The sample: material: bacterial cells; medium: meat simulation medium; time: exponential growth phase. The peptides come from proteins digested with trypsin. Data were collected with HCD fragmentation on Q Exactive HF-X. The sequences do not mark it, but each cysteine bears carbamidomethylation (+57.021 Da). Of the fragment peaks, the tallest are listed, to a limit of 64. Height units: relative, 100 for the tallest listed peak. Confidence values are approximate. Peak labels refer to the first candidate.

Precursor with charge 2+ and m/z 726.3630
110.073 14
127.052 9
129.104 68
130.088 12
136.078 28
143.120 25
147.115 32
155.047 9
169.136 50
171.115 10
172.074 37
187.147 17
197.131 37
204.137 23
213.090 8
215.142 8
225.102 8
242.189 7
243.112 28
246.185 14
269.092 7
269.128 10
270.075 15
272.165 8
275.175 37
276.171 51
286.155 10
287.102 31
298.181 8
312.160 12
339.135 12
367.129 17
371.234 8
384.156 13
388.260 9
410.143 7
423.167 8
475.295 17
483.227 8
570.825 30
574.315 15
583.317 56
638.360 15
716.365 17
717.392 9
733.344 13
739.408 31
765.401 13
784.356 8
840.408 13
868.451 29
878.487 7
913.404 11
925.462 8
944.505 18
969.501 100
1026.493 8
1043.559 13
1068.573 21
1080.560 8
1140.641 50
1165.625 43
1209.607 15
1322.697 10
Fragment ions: y1 = 147.115, y2 = 204.137, y3 = 275.175, y4 = 388.260, y5 = 475.295, y6 = 638.360, y7 = 739.408, y8 = 868.451, y9 = 969.501, y10 = 1068.573, y11 = 1165.625, y11++ = 583.317, b2 = 172.074, b3 = 287.102, b4 = 384.156, b5 = 483.227, y1-H2O = 129.104, y1-NH3 = 130.088, y4-NH3 = 371.234, y11-H2O++ = 574.315, b2-NH3 = 155.047, b3-H2O = 269.092, b3-NH3 = 270.075, b4-NH3 = 367.129, int(PV-CO) = 169.136, int(PV) = 197.131, int(DP) = 213.090, int(SIA) = 272.165, int(PVT) = 298.181, int(DPV) = 312.160, imm Y = 136.078
Assignment: GNDPVTETYSIAGK
Conf.: very strong, 99%
Modifications: none | Error: +12.0 ppm | Matched intensity: 62% | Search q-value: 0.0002 | Protein's organism: Carnobacterium maltaromaticum | Precursor neutral mass: 1450.711 Da